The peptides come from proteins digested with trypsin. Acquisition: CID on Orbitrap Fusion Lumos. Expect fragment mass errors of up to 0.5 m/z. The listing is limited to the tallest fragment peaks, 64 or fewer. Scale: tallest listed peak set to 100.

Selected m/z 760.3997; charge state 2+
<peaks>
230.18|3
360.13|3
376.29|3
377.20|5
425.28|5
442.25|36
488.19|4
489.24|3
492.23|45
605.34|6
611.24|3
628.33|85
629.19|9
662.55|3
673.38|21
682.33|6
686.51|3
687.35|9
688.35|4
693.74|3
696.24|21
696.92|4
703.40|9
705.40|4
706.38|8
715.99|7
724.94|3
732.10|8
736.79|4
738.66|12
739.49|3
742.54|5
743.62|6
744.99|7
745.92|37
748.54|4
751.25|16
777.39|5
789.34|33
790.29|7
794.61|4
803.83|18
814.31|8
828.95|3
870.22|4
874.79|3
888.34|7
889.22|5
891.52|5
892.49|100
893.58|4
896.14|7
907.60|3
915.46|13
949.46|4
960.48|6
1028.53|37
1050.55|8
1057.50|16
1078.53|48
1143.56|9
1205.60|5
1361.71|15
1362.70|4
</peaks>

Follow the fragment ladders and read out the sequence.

For the precursor at m/z 760.3997 in charge state 2+, the neutral mass is 1518.785 Da.

y series, read from the C-terminus, beginning at water plus a proton (19.018):
y 442.25: +423.23 = an unread stretch
y 628.33: +186.08 = a gap (could be W, or A + D, or E + G, or S + V, in either order)
y 814.31: +185.98 = a gap (could be W, or A + D, or E + G, or S + V, in either order)
y 915.46: +101.15 = T
y 1028.53: +113.07 = L/I
y 1143.56: +115.03 = D
The whole peptide (MH+) lies 376.23 above the last y ion, matching F with the terminal +229.16

The b-ion series, read from the N-terminus, with a start of 1.007 (one proton):
b1 377.20: +376.19 = F with the terminal +229.16
b2 492.23: +115.03 = D
b3 605.34: +113.11 = L/I
b4 706.38: +101.04 = T
b5 777.39: +71.01 = A
b6 892.49: +115.10 = D
b7 949.46: +56.97 = G
b8 1078.53: +129.07 = E
From the final b ion to the full peptide (MH+, water subtracted): 423.25 = an unread stretch

Combined: (tmt)-FDLTADGE{423.23}. These steps give only the mass of each gap. Any L could be I.

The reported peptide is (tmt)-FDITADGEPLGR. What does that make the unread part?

- PLGR: calculated 423.259, observed 423.23
The whole peptide comes to 1518.788 Da, against 1518.785 measured.

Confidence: very high
Annotated peaks:
y(4)	442.25
y(6)	628.33
y(8)	814.31
y(9)	915.46
y(10)	1028.53
y(11)	1143.56
b(1)	377.20
b(2)	492.23
b(3)	605.34
b(4)	706.38
b(5)	777.39
b(6)	892.49
b(7)	949.46
b(8)	1078.53
y(4)-NH3	425.28
y(6)-NH3	611.24
a(8)	1050.55
p-H2O++	751.25
y(6) M+1	629.19
b(6) M+1	893.58